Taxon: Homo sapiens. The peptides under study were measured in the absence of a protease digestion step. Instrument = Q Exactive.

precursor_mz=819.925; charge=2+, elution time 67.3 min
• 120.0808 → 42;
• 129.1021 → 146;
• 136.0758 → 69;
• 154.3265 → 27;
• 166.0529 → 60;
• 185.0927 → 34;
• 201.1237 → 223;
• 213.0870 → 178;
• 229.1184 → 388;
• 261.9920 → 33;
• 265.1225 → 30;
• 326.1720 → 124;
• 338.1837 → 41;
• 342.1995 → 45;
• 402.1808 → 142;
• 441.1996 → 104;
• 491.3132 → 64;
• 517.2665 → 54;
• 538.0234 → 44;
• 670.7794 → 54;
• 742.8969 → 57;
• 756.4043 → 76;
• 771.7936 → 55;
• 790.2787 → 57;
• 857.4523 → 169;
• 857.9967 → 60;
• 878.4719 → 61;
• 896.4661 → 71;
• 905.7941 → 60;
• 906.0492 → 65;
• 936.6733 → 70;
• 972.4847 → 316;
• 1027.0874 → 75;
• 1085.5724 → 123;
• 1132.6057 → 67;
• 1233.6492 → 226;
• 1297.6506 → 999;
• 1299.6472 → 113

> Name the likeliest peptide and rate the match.
EVLPDIDTLQIHVM[Oxidation]
Probability: 99%

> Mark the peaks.
y1 at 166.0529; int. PD-CO at 185.0927; a2 at 201.1237; int. PD at 213.0870; b2 at 229.1184; y2 at 265.1225; int. LPD at 326.1720; y3-CH4SO at 338.1837; b3 at 342.1995; y3 at 402.1808; int. PDID at 441.1996; y6 at 756.4043; y7 at 857.4523; y8 at 972.4847; y9 at 1085.5724; y11-CH4SO at 1233.6492; y11 at 1297.6506

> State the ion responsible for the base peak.
m/z 1297.6506 is assigned as y11, that is, the last 11 residues (PDIDTLQIHVM), charge 1+.

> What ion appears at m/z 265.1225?
m/z: 265.1225 | Ion: y2 | Description: the last 2 residues (VM), charge 1+